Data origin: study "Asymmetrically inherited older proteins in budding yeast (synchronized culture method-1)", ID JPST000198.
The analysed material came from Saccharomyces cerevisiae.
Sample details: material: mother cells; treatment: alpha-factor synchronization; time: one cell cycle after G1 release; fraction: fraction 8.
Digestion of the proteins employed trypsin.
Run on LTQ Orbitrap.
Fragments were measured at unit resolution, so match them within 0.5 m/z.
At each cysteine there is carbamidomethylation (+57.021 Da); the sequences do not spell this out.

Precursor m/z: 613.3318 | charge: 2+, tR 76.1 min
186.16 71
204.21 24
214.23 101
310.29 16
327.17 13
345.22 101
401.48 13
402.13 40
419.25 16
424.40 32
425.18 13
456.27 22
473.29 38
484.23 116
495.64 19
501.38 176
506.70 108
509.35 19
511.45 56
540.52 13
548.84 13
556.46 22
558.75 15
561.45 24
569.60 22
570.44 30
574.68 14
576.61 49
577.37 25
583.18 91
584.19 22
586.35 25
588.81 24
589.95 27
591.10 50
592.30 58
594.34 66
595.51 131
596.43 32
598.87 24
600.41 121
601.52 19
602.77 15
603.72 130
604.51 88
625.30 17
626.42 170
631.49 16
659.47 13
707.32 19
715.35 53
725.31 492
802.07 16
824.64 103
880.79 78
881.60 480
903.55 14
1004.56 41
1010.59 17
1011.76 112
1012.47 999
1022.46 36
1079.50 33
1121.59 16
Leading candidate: NVMGVVDSTLGK[Label:13C(6)]
Est. probability: 99%
Mods: a heavy SILAC label on K12
Chemical formula: C45[13C]6H90N14O18S
Error: +0.9 ppm
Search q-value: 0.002
Protein match: Transcriptional repressor OPI1 (OPI1, P21957)
Species: Saccharomyces cerevisiae
Measured neutral mass: 1224.649 Da
Order not fixed by the main ion series: L10-K12
Marked peaks:
- a2, 186.16
- b2, 214.23
- b3, 345.22
- b4, 402.13
- y4, 424.40
- a5, 473.29
- b5-NH3, 484.23
- b5, 501.38
- y10^2, 506.70
- y5, 511.45
- y11^2, 556.46
- b6, 600.41
- b6 M+1, 601.52
- y6, 626.42
- b7, 715.35
- y7, 725.31
- y8, 824.64
- y9, 881.60
- b9, 903.55
- y10, 1012.47